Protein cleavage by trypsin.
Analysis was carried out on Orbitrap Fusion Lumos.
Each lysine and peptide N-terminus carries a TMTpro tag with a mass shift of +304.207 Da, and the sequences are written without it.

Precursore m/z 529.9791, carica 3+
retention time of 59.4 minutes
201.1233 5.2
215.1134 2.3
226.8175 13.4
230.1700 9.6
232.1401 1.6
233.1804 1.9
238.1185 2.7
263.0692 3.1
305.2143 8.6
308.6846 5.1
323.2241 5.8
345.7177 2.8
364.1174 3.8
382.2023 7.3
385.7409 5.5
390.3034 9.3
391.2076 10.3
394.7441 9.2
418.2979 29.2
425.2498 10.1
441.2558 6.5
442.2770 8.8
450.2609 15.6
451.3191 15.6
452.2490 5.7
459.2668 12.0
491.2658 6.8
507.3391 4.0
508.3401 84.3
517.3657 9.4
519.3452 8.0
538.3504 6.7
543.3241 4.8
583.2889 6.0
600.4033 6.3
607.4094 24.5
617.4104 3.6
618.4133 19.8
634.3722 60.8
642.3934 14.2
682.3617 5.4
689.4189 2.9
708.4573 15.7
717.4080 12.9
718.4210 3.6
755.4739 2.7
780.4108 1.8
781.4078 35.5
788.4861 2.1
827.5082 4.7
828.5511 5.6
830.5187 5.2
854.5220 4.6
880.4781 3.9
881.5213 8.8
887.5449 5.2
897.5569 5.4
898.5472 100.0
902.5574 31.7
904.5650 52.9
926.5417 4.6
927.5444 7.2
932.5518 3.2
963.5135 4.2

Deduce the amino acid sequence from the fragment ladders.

Precursor neutral mass is 1586.915 Da (m/z 529.9791, charge state 3+).

y series (read from the C-terminus; start 19.018, water plus a proton):
y1 451.3191: +432.3013 = K(+304.21)
y2 508.3401: +57.0210 = G
y3 607.4094: +99.0693 = V
y4 708.4573: +101.0479 = T
Subtract the last y ion from the whole peptide (MH+): 879.47 = an unread stretch

b series, read from the N-terminus, beginning at a proton (1.007):
b1 418.2979: +417.2906 = L/I with the terminal +304.21
b2 519.3452: +101.0473 = T
b3 634.3722: +115.0270 = D
b4 781.4078: +147.0356 = M(+15.99)
b5 880.4781: +99.0703 = V

Spectrum assigned to LTDM[+15.9949]VTVGK (calc. 1586.920 Da). Caveat: nothing in these steps tells L from I.

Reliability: 99%
Interpreted peaks: {"508.3401": "y2+", "634.3722": "b3+", "781.4078": "b4+", "418.2979": "b1+", "607.4094": "y3+", "708.4573": "y4+", "451.3191": "y1+", "717.4080": "b4-CH4SO+", "390.3034": "a1+", "305.2143": "tag ion", "519.3452": "b2+", "963.5135": "b6-H2O+", "880.4781": "b5+", "364.1174": "int TDM[+15.9949]"}